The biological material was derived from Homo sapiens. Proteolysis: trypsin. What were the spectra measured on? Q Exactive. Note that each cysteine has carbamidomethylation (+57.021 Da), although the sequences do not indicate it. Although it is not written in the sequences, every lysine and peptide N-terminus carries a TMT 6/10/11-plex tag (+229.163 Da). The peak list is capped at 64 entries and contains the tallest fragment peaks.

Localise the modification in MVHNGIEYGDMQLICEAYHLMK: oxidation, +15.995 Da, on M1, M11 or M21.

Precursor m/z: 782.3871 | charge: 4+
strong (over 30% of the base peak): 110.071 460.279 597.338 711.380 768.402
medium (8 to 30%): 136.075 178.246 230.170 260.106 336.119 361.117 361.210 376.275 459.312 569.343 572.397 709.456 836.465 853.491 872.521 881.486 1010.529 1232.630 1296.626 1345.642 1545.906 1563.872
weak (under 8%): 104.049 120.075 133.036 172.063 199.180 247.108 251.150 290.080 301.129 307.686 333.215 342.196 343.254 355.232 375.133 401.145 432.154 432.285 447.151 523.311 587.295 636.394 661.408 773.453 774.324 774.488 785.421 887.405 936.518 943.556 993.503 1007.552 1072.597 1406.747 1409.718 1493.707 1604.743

Modification at M21 explains y2 at 523.311, y3 at 636.394 and y8 at 1296.626; modification at M11 does not. Modification at M21 explains b3 at 597.338, b4 at 711.380 and b5 at 768.402; modification at M1 does not. The modification is located at M21, i.e. MVHNGIEYGDMQLICEAYHLM[+15.9949]K.

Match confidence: high
Identified fragments: 376.275 -> y1, 523.311 -> y2, 636.394 -> y3, 773.453 -> y4, 936.518 -> y5, 1007.552 -> y6, 1296.626 -> y8, 1409.718 -> y9, 361.210 -> b1, 460.279 -> b2, 597.338 -> b3, 711.380 -> b4, 768.402 -> b5, 881.486 -> b6, 1010.529 -> b7, 587.295 -> b8++, 1345.642 -> b10, 1604.743 -> b12, 459.312 -> y2-CH4SO, 572.397 -> y3-CH4SO, 709.456 -> y4-CH4SO, 872.521 -> y5-CH4SO, 943.556 -> y6-CH4SO, 1072.597 -> y7-CH4SO, 1232.630 -> y8-CH4SO, 993.503 -> b7-NH3, 333.215 -> a1, 432.285 -> a2, 569.343 -> a3, 853.491 -> a6, 251.150 -> internal HL, 260.106 -> internal MQ, 290.080 -> internal CE, 301.129 -> internal YH, 336.119 -> internal YGD, 355.232 -> internal QLI, 361.117 -> internal CEA, 375.133 -> internal DMQ, 432.154 -> internal GDMQ, 110.071 -> immonium H, 136.075 -> immonium Y, 230.170 -> intact tag